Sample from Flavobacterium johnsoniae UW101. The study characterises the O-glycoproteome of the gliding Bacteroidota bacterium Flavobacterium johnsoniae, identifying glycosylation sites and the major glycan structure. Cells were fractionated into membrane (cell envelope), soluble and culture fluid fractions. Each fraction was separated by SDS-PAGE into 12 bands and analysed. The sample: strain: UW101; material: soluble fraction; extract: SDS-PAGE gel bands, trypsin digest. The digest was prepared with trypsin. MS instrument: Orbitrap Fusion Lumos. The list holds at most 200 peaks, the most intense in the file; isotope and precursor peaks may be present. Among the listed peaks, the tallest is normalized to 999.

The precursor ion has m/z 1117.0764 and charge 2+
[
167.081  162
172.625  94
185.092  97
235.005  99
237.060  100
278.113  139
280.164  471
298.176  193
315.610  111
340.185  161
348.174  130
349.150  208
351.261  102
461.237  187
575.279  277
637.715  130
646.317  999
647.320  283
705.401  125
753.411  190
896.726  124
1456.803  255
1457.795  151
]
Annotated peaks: 1456.80 = y13, 185.09 = b2, 298.18 = b3, 461.24 = b4, 575.28 = b5, 646.32 = b6, 167.08 = b2-H2O, 280.16 = b3-H2O, 278.11 = int YN, 340.19 = int PIE, 349.15 = int YNA, 647.32 = b6 13C, 1457.80 = y13 13C
Top candidate: [+26.0157]-ASIYNAMPIESVQVLVDVMK (confidence 40%)
Precursor neutral mass: 2232.138 Da